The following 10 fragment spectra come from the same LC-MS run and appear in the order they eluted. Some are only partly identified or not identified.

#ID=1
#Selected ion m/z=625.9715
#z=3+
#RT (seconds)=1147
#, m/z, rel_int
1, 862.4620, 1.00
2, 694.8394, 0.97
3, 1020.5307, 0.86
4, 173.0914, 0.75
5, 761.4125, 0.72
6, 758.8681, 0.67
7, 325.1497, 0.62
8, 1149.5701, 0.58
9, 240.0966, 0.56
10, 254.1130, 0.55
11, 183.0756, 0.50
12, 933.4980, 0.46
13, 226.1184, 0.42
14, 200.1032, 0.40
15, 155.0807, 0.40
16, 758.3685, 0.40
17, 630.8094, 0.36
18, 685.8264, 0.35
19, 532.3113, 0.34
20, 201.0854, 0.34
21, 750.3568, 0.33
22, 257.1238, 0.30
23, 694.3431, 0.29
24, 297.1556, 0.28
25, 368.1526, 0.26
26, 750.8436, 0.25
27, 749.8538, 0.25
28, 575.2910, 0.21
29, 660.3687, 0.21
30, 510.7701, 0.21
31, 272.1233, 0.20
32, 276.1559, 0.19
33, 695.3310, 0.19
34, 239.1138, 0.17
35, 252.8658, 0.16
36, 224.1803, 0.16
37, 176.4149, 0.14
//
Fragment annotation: y2 +EK (276.1559), y4 +K[+57.0215]A (532.3113), y5 +Q (660.3687), y6 +T (761.4125), y7 +T (862.4620), y8 +A (933.4980), y9 +S (1020.5307), y9(2+) (510.7701), y10 +E (1149.5701), y10(2+) (575.2910), b2 +EA (201.0854), b3 +A (272.1233), y11-17(2+) (630.8094), y12-18(2+) (694.3431), y12-17(2+) (694.8394), y13-18(2+) (758.3685), y13-17(2+) (758.8681), b2-18 (183.0756), b3-18 (254.1130), b4-18 (325.1497), a2 (173.0914), int(AQ) (200.1032), int(QQ) (257.1238)
Possible sequences:
- EAAAQQQESATTQK[+57.0215]AEK, probability 0.70

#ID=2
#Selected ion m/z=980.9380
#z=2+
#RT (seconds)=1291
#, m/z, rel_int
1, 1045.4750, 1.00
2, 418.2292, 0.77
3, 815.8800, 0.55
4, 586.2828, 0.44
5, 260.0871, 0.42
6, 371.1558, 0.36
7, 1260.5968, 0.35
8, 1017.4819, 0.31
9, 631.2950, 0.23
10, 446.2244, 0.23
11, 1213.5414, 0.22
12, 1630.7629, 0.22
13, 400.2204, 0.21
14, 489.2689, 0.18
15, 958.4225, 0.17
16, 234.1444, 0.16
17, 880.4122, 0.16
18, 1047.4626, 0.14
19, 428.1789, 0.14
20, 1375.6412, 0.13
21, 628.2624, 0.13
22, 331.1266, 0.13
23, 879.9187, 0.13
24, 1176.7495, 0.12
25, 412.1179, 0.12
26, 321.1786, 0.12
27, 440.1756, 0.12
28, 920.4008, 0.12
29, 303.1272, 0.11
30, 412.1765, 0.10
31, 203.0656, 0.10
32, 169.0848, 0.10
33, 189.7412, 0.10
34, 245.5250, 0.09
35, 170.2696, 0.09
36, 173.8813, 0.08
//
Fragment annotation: y2 +SK (234.1444), y3 +S (321.1786), y4 +P (418.2292), y5 +A (489.2689), y11 (1045.4750), y13 +SK (1260.5968), y14 +D (1375.6412), y17 +PAS (1630.7629), y17(2+) (815.8800), y19(2+) +GA (879.9187), b2 +SD (203.0656), b3 +G (260.0871), b4 +A (331.1266), b5 +P (428.1789), y4-18 (400.2204), b14-17(2+) (628.2624), int(PASD) (371.1558), int(PASDSK) (586.2828)
Possible sequences:
- SDGAPASDSKPGS[+27.9949]SEAAPSSK, probability 0.40
- SDGAPASDSKPGSS[+27.9949]EAAPSSK, probability 0.40
- SDGAPASDS[+27.9949]KPGSSEAAPSSK, probability 0.05
Same sequence; the site is what is uncertain.

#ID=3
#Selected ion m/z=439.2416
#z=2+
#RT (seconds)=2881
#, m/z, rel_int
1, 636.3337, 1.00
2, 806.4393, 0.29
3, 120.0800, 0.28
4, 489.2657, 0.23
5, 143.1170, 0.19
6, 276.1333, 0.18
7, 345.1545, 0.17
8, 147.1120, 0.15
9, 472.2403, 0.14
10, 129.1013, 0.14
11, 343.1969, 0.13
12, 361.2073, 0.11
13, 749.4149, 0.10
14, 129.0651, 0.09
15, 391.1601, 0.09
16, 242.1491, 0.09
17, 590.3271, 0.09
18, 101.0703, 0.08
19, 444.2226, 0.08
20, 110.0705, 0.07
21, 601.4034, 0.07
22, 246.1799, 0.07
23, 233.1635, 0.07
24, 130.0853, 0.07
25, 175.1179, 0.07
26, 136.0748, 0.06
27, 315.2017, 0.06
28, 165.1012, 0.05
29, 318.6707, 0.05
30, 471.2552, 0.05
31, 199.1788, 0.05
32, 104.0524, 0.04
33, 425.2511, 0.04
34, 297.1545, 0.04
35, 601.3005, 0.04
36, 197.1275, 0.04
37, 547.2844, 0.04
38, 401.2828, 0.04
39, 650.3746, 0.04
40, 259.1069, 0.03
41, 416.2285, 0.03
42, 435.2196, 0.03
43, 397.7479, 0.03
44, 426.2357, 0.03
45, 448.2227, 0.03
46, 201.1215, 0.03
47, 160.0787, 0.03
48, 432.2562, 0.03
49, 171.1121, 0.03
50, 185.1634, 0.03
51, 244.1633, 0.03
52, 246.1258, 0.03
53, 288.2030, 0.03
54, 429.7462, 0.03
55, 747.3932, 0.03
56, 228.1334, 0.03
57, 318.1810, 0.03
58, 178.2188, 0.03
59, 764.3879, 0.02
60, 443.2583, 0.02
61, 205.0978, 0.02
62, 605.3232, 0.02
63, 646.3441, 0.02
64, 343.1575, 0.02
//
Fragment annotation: y1 +K (147.1120), y2 +V (246.1799), y3 +S[+27.9949] (361.2073), y4 +Q (489.2657), y5 +F (636.3337), y5(2+) (318.6707), y6 +I (749.4149), y7 +G (806.4393), b2 +AG (129.0651), b3 +I (242.1491), y1-18 (129.1013), y1-17 (130.0853), y3-18 (343.1969), y4-18 (471.2552), y4-17 (472.2403), a2 (101.0703), int(GI-28) (143.1170), int(GI) (171.1121), int(FQ) (276.1333), int(GIF) (318.1810), int(QS[+27.9949]V) (343.1575), int(FQS[+27.9949]) (391.1601), immonium F (120.0800)
Possible sequences:
- AGIFQS[+27.9949]VK, probability 0.90

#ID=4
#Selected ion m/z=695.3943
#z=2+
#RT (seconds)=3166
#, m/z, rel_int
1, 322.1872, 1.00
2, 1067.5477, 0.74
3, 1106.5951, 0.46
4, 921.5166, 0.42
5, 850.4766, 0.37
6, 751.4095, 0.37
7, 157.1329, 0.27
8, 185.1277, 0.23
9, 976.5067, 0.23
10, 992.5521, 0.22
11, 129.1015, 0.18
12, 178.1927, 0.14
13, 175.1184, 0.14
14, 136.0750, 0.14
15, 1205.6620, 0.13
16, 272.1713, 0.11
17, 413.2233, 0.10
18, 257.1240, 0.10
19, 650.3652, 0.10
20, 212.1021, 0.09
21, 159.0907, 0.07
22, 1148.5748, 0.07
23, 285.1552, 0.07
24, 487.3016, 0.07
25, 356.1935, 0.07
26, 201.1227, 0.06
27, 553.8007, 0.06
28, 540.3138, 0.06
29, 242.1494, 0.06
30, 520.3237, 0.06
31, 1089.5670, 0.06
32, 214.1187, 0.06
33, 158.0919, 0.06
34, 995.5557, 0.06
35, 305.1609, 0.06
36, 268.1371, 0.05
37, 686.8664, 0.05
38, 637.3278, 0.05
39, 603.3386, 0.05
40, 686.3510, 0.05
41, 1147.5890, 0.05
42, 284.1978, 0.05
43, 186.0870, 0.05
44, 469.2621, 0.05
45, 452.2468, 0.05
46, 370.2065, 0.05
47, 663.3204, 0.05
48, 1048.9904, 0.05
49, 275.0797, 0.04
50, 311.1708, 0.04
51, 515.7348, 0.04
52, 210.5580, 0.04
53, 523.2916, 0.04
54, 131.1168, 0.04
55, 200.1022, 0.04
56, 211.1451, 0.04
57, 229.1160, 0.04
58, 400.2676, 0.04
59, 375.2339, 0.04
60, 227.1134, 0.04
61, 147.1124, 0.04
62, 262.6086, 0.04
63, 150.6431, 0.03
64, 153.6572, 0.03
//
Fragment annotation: y1 +R (175.1184), y2 +P (272.1713), y3 +K (400.2676), y4 +S (487.3016), y5 +Y (650.3652), y6 +T (751.4095), y7 +V (850.4766), y8 +A (921.5166), y9 +A (992.5521), y10 +N (1106.5951), y10(2+) (553.8007), y11 +V (1205.6620), y11(2+) (603.3386), b2 +AL (185.1277), b3 +V (284.1978), b6 +NAA (540.3138), y1-17 (158.0919), y10-17 (1089.5670), b5-17 (452.2468), b6-17 (523.2916), a2 (157.1329), int(NA) (186.0870), int(VT) (201.1227), int(VN) (214.1187), int(AAV) (242.1494), int(NAA) (257.1240), int(VNA) (285.1552), int(VNAA) (356.1935), immonium Y (136.0750)
Possible sequences:
- ALVNAAVTYSKPR, probability 0.99

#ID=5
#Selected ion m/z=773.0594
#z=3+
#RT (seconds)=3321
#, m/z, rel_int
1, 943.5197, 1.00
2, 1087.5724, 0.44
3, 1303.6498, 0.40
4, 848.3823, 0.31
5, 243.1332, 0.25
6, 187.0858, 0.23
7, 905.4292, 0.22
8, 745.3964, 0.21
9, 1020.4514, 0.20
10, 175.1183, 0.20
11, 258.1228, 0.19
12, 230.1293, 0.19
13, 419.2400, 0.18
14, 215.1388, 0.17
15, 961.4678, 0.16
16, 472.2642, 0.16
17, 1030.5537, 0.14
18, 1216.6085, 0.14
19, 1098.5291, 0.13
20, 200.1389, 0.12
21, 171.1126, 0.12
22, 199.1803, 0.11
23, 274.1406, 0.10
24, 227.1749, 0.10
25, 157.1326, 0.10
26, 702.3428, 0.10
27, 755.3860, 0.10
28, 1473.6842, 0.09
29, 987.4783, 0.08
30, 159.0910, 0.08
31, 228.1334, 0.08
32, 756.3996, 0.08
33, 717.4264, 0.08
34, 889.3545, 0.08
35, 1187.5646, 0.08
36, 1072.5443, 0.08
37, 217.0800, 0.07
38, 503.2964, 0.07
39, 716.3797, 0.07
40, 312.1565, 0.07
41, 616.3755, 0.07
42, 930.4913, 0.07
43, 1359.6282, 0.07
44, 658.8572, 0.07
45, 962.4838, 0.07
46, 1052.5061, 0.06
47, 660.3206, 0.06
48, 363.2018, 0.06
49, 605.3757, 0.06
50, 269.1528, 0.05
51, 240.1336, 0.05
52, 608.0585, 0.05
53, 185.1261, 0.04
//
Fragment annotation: y1 +R (175.1183), y5 (660.3206), y7 +GM (848.3823), y8 +I (961.4678), y9 +H (1098.5291), y12 +PFM (1473.6842), b2 +LL (227.1749), b6 (605.3757), a2 (199.1803)
Possible sequences:
- LLALGHHTPFMHIGMAHNYR as its M+1 isotope, probability 0.90

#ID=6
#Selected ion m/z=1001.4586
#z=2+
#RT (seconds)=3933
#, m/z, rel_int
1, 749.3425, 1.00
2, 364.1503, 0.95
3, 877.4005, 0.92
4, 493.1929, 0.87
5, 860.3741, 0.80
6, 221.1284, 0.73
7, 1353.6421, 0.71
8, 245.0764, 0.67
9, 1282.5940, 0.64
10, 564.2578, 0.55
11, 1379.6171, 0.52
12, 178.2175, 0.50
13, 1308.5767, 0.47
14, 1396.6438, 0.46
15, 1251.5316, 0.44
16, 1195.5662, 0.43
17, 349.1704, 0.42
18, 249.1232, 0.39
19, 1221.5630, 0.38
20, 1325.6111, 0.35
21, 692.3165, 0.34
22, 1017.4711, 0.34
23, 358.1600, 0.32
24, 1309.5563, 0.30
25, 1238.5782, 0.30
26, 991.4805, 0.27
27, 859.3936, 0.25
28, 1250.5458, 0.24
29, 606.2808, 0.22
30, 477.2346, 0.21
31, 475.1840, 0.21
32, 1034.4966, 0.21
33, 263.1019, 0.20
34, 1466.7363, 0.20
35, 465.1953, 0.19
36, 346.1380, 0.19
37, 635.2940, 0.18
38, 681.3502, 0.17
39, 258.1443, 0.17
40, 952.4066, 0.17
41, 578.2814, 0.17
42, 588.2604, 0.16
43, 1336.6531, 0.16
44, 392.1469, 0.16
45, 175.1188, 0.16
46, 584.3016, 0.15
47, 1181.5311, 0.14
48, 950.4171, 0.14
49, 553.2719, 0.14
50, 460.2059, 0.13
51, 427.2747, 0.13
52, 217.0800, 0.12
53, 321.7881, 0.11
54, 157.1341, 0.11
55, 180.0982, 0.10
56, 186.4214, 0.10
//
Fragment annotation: y3 +SDK (349.1704), y4 +Q (477.2346), y5 +S (564.2578), y6 +A (635.2940), y7 +G (692.3165), y8 +G (749.3425), y9 +Q (877.4005), y10 +R[+0.9840] (1034.4966), y11 +F (1181.5311), y12 +G (1238.5782), y13 +S (1325.6111), y14 +A (1396.6438), b2 +TF (249.1232), b3 +D (364.1503), b4 +E (493.1929), b5 +I (606.2808), y4-17 (460.2059), y9-18 (859.3936), y9-17 (860.3741), y10-17 (1017.4711), y12-17 (1221.5630), y13-17 (1308.5767), y14-17 (1379.6171), b3-18 (346.1380), b4-18 (475.1840), b5-18 (588.2604), b9-18 (950.4171), a2 (221.1284), a4 (465.1953), a5 (578.2814), int(DE-28) (217.0800), int(DE) (245.0764), int(FD) (263.1019), int(DEI) (358.1600), int(FDE) (392.1469)
Possible sequences:
- TFDEIASGFR[+0.9840]QGGASQSDK, probability 0.90

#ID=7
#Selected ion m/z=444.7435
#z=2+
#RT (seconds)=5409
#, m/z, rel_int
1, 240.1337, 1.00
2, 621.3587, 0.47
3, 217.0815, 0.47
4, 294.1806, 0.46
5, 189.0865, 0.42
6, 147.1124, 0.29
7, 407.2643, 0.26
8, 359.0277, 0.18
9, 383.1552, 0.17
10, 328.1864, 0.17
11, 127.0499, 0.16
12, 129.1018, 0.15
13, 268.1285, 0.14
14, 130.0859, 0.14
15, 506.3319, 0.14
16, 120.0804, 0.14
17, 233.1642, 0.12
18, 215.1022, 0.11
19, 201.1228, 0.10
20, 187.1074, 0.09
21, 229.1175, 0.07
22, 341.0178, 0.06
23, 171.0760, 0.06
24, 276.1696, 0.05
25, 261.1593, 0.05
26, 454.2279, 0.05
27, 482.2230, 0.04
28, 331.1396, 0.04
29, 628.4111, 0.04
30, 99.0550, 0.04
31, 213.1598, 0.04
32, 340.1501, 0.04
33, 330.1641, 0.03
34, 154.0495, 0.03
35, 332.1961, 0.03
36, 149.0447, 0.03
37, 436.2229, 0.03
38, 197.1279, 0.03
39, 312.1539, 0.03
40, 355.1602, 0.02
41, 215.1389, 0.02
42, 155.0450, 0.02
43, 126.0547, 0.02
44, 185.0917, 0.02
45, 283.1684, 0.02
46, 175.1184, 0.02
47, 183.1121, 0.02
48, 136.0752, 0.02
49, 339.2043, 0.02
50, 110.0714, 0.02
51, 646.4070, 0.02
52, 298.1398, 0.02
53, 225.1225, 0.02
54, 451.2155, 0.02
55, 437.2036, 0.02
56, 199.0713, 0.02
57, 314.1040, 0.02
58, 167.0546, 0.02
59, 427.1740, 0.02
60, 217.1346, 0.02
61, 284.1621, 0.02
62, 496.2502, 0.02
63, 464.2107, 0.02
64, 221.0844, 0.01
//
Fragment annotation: y1 +K (147.1124), y2 +F (294.1806), y3 +L (407.2643), y4 +V (506.3319), y5 +D (621.3587), b2 +N[-17.0265]G (155.0450), b3 +L (268.1285), b4 +D (383.1552), b5 +V (482.2230), y1-18 (129.1018), y1-17 (130.0859), y2-18 (276.1696), b5-18 (464.2107), a2 (127.0499), a3 (240.1337), a4 (355.1602), a5 (454.2279), int(DV-28) (187.1074), int(LD-28) (201.1228), int(VL) (213.1598), int(DV) (215.1022), int(LD) (229.1175), int(LF-28) (233.1642), int(LF) (261.1593), int(LDV) (328.1864), immonium F (120.0804)
Possible sequences:
- N[-17.0265]GLDVLFK, probability 0.70

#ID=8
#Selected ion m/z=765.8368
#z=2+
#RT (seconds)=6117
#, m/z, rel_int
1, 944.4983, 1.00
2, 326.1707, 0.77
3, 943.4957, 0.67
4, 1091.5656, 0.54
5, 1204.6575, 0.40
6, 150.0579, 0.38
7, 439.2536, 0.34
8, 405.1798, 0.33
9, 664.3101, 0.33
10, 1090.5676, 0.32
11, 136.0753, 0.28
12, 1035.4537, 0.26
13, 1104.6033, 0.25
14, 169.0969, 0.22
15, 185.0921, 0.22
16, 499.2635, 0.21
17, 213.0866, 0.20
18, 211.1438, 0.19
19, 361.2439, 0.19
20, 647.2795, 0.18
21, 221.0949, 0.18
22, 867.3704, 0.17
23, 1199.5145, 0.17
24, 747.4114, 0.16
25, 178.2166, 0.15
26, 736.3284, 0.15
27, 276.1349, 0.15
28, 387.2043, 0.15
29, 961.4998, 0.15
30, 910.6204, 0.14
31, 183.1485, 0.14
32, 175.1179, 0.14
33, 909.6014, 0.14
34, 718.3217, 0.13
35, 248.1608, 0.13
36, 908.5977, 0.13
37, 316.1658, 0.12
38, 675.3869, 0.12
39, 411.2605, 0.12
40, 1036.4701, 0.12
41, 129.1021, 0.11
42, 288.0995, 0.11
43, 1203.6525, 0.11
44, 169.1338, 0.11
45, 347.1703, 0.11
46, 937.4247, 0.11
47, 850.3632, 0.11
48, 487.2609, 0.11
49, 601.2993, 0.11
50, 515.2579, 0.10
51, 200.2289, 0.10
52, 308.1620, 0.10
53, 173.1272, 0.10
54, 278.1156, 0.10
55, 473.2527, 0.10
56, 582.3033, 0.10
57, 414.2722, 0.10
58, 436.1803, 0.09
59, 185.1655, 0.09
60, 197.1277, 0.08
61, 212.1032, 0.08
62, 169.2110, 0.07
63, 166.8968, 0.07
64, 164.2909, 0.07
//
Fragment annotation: y1 +M (150.0579), y2 +A (221.0949), y3 +G (278.1156), y7 (664.3101), y10 +AAM (937.4247), b8 (736.3284), b9 +M (867.3704), b11 +PA (1035.4537), b7-18 (647.2795), immonium Y (136.0753)
Possible sequences:
- ASYGQSAAMPAFAGAM, probability 0.90

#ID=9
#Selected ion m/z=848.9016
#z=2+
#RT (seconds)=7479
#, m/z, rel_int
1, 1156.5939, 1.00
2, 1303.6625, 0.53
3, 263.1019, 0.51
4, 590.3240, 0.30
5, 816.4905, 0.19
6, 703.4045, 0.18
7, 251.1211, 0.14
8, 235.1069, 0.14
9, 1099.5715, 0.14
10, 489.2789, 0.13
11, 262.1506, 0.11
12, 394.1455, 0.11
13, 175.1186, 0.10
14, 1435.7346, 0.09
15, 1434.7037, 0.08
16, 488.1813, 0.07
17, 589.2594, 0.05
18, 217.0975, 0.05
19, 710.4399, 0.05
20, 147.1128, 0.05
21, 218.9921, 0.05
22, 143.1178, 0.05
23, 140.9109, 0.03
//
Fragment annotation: y1 +R (175.1186), y2 +S (262.1506), y4 +QV (489.2789), y5 +T (590.3240), y6 +L (703.4045), y7 +L (816.4905), y10 +D[-18.0106]GE (1099.5715), y11 +G (1156.5939), y12 +F (1303.6625), y13 +M (1434.7037), b2 +FD (263.1019), b3 +M (394.1455), a2 (235.1069)
Possible sequences:
- FDMFGD[-18.0106]GELLTQVSR, probability 0.80
- FDMFGDGE[-18.0106]LLTQVSR, probability 0.05
Same sequence; the site is what is uncertain.

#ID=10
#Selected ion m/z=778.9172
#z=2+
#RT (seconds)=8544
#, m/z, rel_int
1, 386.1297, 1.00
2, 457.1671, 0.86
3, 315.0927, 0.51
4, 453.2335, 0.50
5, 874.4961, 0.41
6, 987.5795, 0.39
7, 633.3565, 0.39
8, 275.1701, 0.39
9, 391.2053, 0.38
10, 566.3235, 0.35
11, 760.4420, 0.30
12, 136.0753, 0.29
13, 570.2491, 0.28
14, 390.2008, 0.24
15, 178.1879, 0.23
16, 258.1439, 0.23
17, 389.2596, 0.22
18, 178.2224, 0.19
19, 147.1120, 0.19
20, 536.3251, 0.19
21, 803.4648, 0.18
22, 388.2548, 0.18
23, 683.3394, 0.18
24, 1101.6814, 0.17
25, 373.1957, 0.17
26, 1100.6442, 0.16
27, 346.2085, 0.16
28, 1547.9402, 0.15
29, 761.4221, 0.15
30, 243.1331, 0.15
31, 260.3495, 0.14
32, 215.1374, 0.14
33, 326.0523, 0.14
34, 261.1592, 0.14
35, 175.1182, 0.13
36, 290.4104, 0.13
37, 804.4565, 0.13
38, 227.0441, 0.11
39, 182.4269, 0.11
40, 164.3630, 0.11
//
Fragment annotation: y1 +K (147.1120), y2 +Q (275.1701), y3 +A (346.2085), y6 +SSI (633.3565), y8 +AV (803.4648), y9 +A (874.4961), y10 +L (987.5795), b3 +[+27.9949]-NDG (315.0927), b4 +A (386.1297), b5 +A (457.1671), b6 +I (570.2491), b7 +L (683.3394), y2-17 (258.1439)
Possible sequences:
- [+27.9949]-NDGAAILAAVSSIAQK, probability 0.90

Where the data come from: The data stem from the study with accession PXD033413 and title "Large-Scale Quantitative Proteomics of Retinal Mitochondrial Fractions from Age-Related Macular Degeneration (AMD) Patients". The sample was sourced from Homo sapiens. Digested with trypsin. Instrument | Orbitrap Fusion Lumos.